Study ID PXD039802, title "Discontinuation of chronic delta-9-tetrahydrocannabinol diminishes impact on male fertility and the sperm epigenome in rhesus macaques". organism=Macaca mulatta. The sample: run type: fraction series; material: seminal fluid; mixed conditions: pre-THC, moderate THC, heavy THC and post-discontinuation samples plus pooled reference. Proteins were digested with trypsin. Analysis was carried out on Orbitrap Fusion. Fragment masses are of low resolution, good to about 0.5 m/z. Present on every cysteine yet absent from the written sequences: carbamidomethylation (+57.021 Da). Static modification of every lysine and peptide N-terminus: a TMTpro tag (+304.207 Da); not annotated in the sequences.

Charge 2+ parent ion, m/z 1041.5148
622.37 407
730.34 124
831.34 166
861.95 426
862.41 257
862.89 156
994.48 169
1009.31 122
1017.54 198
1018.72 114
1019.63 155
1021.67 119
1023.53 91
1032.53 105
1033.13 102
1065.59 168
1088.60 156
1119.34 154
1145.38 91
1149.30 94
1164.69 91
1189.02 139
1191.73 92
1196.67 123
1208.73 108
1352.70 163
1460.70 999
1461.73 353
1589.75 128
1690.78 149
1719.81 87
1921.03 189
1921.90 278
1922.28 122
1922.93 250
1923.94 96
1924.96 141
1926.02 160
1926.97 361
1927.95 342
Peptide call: STEPFQAWTGFYTSR
Match confidence: secure, 99%
Elemental formula: C90[13C]7H137N21[15N]2O28; Calculated mass: 2081.0179 Da; Mass error: -1.4 ppm; Bonds covered: 8 of 14; Precursor neutral mass: 2081.015 Da; Specificity: one end was not made by the enzyme
Fragment matches: y6 at 730.34 | y7 at 831.34 | y8 at 1017.54 | y9 at 1088.60 | y12 at 1460.70 | y13 at 1589.75 | y14 at 1690.78 | b3 at 622.37 | b6 at 994.48 | b7 at 1065.59 | b9 at 1352.70 | b12 at 1719.81 | p-18^2 at 1032.53 | y8 M+1 at 1018.72 | y12 M+1 at 1461.73